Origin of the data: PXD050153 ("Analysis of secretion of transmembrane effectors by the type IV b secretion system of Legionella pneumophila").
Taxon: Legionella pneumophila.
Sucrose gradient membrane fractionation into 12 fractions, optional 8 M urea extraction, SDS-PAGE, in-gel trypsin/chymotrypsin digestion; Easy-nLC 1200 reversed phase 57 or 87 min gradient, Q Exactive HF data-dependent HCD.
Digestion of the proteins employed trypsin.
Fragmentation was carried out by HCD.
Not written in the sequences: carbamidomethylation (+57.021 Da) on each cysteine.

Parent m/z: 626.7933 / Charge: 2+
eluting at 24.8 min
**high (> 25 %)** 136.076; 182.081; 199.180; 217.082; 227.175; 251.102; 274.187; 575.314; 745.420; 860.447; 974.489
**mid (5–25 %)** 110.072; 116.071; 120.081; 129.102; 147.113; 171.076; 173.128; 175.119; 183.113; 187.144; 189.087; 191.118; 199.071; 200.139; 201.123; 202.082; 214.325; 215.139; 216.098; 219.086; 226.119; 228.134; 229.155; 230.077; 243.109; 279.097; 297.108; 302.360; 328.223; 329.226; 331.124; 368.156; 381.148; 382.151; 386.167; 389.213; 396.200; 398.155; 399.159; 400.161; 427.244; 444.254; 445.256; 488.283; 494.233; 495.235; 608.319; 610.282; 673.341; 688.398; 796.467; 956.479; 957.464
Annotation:
175.12	y1 +R
274.19	y2 +V
389.21	y3 +D
488.28	y4 +V
575.31	y5 +S
688.40	y6 +L
745.42	y7 +G
860.45	y8 +N[+0.9840]
974.49	y9 +N
279.10	b2 +DY
956.48	y9-H2O
957.46	y9-NH3
251.10	a2
136.08	immonium Y
Suggested sequence: DYNN[+0.9840]GLSVDVR
ID confidence: 99%
Modifications: deamidation on N4; Formula: C52H81N15O21; Theoretical neutral mass: 1251.5731 Da; Precursor mass error: -0.9 ppm; Cleavages seen: 9 of 10; Observed mass: 1251.572 Da; Order not fixed by the main ion series: D1-Y2